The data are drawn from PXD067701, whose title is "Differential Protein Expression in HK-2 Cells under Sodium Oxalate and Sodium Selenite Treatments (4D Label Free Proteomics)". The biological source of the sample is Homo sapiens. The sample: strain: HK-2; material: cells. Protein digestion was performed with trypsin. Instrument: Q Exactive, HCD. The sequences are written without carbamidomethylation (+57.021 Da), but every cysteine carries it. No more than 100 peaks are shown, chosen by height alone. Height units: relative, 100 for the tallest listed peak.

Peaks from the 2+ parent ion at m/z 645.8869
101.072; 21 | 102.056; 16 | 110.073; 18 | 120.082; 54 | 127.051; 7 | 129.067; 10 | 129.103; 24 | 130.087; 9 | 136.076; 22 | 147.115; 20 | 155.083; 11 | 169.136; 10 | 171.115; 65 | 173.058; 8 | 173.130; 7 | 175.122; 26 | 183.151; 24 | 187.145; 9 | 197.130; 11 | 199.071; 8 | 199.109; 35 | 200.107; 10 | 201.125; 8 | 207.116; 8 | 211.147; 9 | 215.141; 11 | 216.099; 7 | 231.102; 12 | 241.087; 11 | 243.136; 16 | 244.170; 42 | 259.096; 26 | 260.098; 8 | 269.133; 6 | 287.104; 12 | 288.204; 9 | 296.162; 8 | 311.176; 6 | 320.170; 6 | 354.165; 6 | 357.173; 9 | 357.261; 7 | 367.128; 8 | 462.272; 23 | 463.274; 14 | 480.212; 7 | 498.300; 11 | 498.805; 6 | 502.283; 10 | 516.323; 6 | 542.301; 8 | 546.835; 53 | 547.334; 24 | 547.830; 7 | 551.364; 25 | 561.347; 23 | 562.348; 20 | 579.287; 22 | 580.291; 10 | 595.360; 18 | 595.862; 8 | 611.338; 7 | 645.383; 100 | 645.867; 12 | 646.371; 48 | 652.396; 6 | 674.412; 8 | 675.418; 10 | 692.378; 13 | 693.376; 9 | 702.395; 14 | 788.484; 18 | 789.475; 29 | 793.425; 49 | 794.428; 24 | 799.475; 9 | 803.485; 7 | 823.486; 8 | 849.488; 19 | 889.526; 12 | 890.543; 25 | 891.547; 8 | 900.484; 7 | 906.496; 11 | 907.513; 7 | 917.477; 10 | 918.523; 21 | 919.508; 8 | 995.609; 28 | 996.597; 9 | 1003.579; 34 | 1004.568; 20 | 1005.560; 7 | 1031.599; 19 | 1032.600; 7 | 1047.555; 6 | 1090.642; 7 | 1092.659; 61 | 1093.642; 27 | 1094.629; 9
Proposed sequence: TPPPVFTPPLPK
Assignment confidence: very strong
Modifications: none; Monoisotopic mass: 1289.7384 Da; Explained intensity: 31%; Backbone bonds with an ion: 9 of 11; Precursor neutral mass: 1289.759 Da; Specificity: one end was not made by the enzyme; Order not fixed by the main ion series: P4-V5
Assigned peaks:
ion	m/z
a2	171.115
y10	1092.659
F immonium	120.082
y10 2+	546.835
y2	244.170
b2	199.109
y9	995.609
y5	551.364
y1-H2O	129.103
y10 2+ isotope	547.334
y1	147.115
y11 2+	595.360
y9 2+	498.300
y7	799.475
y1-NH3	130.087
b3	296.162
PPVFT internal	542.301
y11 2+ isotope	595.862
y3	357.261
y9 2+ isotope	498.805
y6	652.396